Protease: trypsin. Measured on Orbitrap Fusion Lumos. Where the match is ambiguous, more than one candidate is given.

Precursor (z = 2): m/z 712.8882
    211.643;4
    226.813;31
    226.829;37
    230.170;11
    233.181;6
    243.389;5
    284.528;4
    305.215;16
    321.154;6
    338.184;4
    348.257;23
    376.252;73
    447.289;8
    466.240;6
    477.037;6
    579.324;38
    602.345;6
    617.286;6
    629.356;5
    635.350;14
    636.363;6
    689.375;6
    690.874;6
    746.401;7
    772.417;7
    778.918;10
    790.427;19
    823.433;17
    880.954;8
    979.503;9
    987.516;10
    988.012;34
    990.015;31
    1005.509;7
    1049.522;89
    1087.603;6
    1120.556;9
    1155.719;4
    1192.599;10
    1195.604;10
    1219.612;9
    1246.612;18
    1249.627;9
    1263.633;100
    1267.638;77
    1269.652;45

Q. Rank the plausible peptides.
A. [TMTpro]-APESTPTVYR
Conf.: 99%
Other possibilities: none close

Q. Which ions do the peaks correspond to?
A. 305.215 is cleaved tag | 321.154 is y2-NH3 | 338.184 is y2 | 348.257 is a1 | 376.252 is b1 | 602.345 is b3 | 635.350 is y5 | 689.375 is b4 | 772.417 is b5-H2O | 790.427 is b5 | 823.433 is y7 | 1049.522 is y9 | 1087.603 is b8

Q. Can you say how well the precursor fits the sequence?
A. The computed m/z is 712.8889; the error is therefore -0.9 ppm.

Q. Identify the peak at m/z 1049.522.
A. m/z 1049.522: y9, the last 9 residues (PESTPTVYR), charge 1+.

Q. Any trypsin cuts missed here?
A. There are none.